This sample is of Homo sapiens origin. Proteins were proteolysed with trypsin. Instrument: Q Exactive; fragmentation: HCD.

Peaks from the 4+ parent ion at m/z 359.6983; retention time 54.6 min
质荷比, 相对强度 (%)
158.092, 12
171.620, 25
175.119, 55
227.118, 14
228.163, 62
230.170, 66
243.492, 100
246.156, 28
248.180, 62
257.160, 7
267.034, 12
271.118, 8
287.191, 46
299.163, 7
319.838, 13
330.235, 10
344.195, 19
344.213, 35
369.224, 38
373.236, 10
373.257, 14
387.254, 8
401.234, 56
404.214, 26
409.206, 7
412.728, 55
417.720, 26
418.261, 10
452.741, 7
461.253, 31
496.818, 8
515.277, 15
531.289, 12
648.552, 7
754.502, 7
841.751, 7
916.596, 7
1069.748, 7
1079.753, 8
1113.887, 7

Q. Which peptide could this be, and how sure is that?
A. (tmt)-NGNPHRENLR
Est. probability: 99%
Could also be: n/a

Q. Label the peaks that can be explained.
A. {"158.092": "y1-NH3", "175.119": "y1", "230.170": "tag ion", "344.195": "y5^2", "344.213": "b1", "373.236": "a2", "401.234": "b2", "404.214": "y6-NH3^2", "412.728": "y6^2", "452.741": "y7-NH3^2", "461.253": "y7^2", "515.277": "b3", "531.289": "y4"}

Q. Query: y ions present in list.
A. y1, y4, y5, y6 and y7.

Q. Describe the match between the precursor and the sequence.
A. Referenced to the computed m/z of 359.6984, the error is -0.1 ppm.

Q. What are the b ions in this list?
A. b1, b2 and b3.